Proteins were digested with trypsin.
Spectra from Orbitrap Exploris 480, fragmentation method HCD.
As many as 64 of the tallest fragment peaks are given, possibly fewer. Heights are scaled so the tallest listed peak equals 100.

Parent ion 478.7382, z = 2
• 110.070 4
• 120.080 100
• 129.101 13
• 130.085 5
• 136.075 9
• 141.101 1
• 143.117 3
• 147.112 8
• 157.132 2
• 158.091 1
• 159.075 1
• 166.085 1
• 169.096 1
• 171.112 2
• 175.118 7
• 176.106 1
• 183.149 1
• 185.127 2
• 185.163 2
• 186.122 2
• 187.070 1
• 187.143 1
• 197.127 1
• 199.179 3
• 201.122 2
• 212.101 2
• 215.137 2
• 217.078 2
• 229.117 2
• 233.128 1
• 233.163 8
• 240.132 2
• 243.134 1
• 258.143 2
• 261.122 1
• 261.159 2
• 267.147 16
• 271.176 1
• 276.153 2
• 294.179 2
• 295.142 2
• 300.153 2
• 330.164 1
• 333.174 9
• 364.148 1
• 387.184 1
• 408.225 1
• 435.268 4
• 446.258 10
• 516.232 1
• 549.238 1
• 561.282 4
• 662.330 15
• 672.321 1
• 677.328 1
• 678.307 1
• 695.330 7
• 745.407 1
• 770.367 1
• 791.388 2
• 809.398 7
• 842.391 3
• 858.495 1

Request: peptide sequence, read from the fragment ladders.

A precursor at m/z 478.7382 with charge 2+ means a neutral mass of 955.462 Da.

y series, reading in from the C-terminus, initial value water plus a proton (19.018):
y1 147.112: +128.094 = K
y2 276.153: +129.041 = E
y3 333.174: +57.021 = G
y4 446.258: +113.084 = L/I
y5 561.282: +115.024 = D
y6 662.330: +101.048 = T
y7 809.398: +147.068 = F
Delta (MH+ - last y): 147.07 = F

Calculated mass 955.465 Da; matched peptide FFTDLGEK. Caveat: nothing in these steps tells L from I.

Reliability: confident
Peak labels:
120.080	F immonium
129.101	y1-H2O
130.085	y1-NH3
143.117	int LG-CO
147.112	y1
159.075	int GE-CO
171.112	int LG
187.070	int GE
201.122	int DL-CO
217.078	int TD
229.117	int DL
258.143	y2-H2O
267.147	a2
276.153	y2
295.142	b2
300.153	int LGE
330.164	int TDL
333.174	y3
364.148	int FTD
387.184	int TDLG
446.258	y4
561.282	y5
662.330	y6
791.388	y7-H2O
809.398	y7